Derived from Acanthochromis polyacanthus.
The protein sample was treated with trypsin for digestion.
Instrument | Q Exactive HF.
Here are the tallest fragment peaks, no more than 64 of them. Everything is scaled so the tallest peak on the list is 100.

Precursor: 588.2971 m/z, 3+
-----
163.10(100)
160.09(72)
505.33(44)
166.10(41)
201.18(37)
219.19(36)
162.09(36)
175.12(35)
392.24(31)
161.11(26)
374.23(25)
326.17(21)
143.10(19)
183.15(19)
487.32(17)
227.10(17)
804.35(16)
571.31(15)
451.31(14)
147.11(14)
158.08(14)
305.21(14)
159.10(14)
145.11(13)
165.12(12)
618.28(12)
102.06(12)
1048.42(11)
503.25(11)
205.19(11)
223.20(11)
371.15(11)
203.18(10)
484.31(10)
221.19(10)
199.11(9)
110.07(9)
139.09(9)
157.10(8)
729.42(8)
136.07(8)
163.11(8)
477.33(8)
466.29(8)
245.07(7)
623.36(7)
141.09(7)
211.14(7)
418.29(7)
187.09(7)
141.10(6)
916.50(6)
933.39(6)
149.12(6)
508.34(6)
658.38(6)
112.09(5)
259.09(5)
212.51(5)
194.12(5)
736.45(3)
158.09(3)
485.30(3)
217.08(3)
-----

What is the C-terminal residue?
R (arginine).

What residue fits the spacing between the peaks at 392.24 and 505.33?
The difference is 113.09, which corresponds to leucine or isoleucine (L/I), residue mass 113.08.

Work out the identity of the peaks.
175.12: y1+
503.25: y4+
618.28: y5+
804.35: y7+
933.39: y8+
1048.42: y9+
392.24: b1+
505.33: b2+
158.09: y1-NH3+
487.32: b2-H2O+
477.33: a2+
102.06: Imm-E
112.09: Imm-R-NH3
305.21: cleaved tag

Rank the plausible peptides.
#1 (+304.21)-SIPLDEGEDEAQR: very high, 99%

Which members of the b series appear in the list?
b1 and b2.